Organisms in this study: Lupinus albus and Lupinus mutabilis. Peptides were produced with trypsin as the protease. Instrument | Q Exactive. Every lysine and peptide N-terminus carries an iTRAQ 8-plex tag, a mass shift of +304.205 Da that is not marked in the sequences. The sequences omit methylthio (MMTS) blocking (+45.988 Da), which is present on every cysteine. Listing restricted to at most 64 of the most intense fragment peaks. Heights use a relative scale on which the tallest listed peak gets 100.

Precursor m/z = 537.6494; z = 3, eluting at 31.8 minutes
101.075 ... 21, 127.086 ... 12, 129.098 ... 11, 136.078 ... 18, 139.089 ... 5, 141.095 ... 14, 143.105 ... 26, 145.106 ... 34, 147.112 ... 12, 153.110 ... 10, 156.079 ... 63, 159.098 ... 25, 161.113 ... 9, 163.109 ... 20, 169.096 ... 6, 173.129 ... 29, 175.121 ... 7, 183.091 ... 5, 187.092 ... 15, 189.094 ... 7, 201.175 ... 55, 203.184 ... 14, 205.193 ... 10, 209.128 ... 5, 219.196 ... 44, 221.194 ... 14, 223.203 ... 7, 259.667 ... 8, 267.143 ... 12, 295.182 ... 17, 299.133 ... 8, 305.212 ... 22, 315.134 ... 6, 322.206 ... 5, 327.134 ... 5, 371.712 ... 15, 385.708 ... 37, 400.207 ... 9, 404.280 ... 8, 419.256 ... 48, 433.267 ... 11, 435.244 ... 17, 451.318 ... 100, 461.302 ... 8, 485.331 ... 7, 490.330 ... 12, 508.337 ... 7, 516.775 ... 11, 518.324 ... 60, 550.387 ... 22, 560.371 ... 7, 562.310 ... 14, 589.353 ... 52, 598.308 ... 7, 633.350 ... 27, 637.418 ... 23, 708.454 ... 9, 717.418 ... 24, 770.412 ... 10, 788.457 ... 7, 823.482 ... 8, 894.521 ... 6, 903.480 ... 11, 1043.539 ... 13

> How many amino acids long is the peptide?
It has 10 residues.

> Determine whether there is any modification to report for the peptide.
No, none.

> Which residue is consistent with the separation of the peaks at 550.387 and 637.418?
For a gap of 87.031, the match is serine (S), with residue mass 87.032.

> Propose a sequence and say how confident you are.
NVAQADASVK
ID confidence: 99%
Other possibilities: n/a

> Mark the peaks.
- 305.212: whole tag
- 419.256: b1
- 451.318: y1
- 490.330: a2
- 518.324: b2
- 550.387: y2
- 637.418: y3
- 708.454: y4
- 717.418: b4
- 788.457: b5
- 823.482: y5
- 894.521: y6
- 903.480: b6
- 1043.539: b8-H2O

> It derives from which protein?
D-3-phosphoglycerate dehydrogenase (Lalb_Chr21g0308381, A0A6A4NS05, Lupinus albus), residues 169 to 178; number of other genes with the same peptide: 3.

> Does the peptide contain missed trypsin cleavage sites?
There are none.

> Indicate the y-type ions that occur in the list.
y1, y2, y3, y4, y5 and y6.